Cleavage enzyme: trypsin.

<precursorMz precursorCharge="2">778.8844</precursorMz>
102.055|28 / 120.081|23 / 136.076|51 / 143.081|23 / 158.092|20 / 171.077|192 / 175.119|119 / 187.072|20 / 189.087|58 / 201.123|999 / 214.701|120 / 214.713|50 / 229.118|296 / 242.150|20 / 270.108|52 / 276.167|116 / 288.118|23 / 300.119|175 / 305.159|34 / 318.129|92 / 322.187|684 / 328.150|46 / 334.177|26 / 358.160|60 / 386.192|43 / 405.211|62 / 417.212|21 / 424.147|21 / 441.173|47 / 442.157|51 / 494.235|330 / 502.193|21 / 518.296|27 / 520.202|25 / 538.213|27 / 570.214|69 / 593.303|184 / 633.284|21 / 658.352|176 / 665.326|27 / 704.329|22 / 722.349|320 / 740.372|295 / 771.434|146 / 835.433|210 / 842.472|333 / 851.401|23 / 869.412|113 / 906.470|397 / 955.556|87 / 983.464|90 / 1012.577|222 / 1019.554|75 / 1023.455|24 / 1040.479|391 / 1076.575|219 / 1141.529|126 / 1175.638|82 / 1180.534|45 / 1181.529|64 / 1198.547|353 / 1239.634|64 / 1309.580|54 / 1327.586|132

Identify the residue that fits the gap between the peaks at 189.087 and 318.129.
The spacing of 129.042 matches glutamate (E), whose residue mass is 129.043.

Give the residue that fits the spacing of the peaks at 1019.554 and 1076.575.
The gap amounts to 57.021; the matching residue is glycine (G) at residue mass 57.021.

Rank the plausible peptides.
STEYGIALGM(ox)IETR 0.99

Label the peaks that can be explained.
y1 175.119, y2 276.167, y3 405.211, y4 518.296, y5 665.326, y8 906.470, y9 1019.554, y10 1076.575, y11 1239.634, b2 189.087, b3 318.129, b5 538.213, y1-NH3 158.092, y6-CH4SO 658.352, y7-CH4SO 771.434, y8-CH4SO 842.472, y9-CH4SO 955.556, y10-CH4SO 1012.577, y11-CH4SO 1175.638, b2-H2O 171.077, b3-H2O 300.119, b5-H2O 520.202, b6-H2O 633.284, b7-H2O 704.329, internal GIA 242.150, internal YGI 334.177, immonium E 102.055, immonium Y 136.076

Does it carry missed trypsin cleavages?
None.